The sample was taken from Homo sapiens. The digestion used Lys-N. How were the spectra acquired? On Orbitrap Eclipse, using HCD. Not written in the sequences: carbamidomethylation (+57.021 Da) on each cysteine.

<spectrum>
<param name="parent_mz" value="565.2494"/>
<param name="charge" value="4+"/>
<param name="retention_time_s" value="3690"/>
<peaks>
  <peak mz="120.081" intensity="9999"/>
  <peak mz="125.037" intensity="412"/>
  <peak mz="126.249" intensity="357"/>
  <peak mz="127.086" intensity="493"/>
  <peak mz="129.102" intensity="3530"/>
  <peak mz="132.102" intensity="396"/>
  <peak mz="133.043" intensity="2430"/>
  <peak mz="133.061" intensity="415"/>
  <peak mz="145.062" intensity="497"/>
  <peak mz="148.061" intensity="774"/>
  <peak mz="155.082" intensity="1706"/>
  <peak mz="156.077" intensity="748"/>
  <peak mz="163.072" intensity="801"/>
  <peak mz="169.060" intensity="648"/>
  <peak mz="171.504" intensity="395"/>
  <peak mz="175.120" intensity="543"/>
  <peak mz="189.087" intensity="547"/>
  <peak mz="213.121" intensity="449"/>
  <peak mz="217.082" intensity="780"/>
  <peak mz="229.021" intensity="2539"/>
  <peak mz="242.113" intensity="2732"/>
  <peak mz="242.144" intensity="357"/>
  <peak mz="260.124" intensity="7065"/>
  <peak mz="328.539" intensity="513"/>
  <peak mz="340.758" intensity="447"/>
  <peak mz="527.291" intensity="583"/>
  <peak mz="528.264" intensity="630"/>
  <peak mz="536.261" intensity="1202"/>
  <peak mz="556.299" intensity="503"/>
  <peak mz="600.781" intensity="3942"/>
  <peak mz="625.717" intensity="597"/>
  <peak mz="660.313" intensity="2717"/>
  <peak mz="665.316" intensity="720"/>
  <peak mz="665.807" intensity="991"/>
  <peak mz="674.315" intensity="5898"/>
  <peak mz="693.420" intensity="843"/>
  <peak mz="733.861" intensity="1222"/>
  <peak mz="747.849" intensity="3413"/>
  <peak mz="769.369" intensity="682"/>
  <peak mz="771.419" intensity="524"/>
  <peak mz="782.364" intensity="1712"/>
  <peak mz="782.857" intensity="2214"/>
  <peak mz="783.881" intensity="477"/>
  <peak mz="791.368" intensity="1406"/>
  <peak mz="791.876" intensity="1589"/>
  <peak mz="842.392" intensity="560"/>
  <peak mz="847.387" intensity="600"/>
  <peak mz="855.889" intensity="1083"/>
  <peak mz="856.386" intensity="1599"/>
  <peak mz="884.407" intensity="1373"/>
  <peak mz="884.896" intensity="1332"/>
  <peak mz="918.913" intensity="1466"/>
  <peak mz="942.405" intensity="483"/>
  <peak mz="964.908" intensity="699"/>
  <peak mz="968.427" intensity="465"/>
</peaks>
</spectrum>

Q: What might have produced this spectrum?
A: KINHCRFDEFFSEGCAPGS [0.99]

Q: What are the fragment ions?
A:
163.072 → y2
260.124 → y3
536.261 → b8 2+
600.781 → b9 2+
674.315 → b10 2+
747.849 → b11 2+
791.368 → b12 2+
855.889 → b13 2+
884.407 → b14 2+
145.062 → y2-H2O
242.113 → y3-H2O
665.316 → b10-H2O 2+
665.807 → b10-NH3 2+
782.364 → b12-H2O 2+
782.857 → b12-NH3 2+
127.086 → PG-CO internal
155.082 → PG internal
189.087 → SE-CO internal
217.082 → SE internal
120.081 → immonium F
133.043 → immonium C(cam)
791.876 → b12 2+ 13C
856.386 → b13 2+ 13C

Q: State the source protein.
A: Serotransferrin (TF, P02787), residues 489 to 507.

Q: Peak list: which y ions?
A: y2 and y3.

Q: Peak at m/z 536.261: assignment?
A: The identity of the m/z 536.261 peak is b8 2+: the first 8 residues (KINHCRFD), charge 2+.